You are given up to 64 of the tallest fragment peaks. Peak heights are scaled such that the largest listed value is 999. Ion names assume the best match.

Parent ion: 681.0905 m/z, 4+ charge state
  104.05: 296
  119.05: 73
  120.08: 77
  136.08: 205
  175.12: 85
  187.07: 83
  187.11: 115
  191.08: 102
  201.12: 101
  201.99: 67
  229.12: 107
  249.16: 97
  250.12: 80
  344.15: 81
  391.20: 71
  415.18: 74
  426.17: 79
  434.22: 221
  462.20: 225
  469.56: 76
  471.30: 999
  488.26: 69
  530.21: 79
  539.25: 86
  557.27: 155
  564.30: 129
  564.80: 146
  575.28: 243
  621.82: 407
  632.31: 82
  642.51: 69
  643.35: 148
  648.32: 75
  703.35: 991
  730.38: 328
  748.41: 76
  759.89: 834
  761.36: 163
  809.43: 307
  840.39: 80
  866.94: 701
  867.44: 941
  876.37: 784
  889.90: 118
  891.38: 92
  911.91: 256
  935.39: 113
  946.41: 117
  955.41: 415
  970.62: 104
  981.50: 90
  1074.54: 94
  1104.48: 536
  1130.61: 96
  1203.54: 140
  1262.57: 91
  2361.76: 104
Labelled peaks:
- y1, 175.12
- y4, 471.30
- y6, 643.35
- y7, 730.38
- y8, 867.44
- y8^2, 434.22
- y10^2, 564.30
- y11^2, 621.82
- y12^2, 703.35
- y13^2, 759.89
- y14^2, 809.43
- y15^2, 866.94
- b5, 462.20
- b6, 575.28
- b7, 632.31
- b8, 761.36
- b9, 876.37
- b11, 1104.48
- b12, 1203.54
- b6-H2O, 557.27
- int(GE), 187.07
- int(DI-CO), 201.12
- int(DI), 229.12
- int(DID), 344.15
- int(GGYL), 391.20
- int(LGED), 415.18
- int(YDF), 426.17
- int(LYDF), 539.25
- imm. F, 120.08
- imm. Y, 136.08
- y10^2 13C, 564.80
Peptide candidates:
- SPGGYLGEDIDVLYDFIHSGDPAKR (confidence 0.85)
- PSGGYLGEDIDVLYDFIHSGDPAKR (confidence 0.05)
The peaks leave doubt about the order of one residue pair.
PTMs: none | Chemical formula: C122H181N31O40 | Precursor mass error: +9.1 ppm | Intensity explained: 76% | Backbone bonds with an ion: 16 of 24 | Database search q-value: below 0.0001 | Protein match: Xaa-Pro dipeptidyl-peptidase (Celly_2678, F0RAD2) | Position in protein: 260-284 | Protein's organism: Cellulophaga lytica

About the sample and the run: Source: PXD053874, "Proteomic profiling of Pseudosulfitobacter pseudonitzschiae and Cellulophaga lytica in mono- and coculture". Species listed for the study: Cellulophaga lytica and Pseudosulfitobacter pseudonitzschiae. Recorded for this sample: material: cells from agar colonies; medium: RMAR agar (1.2% agar). enzyme=trypsin. Instrument and fragmentation method: Orbitrap Exploris 480, HCD.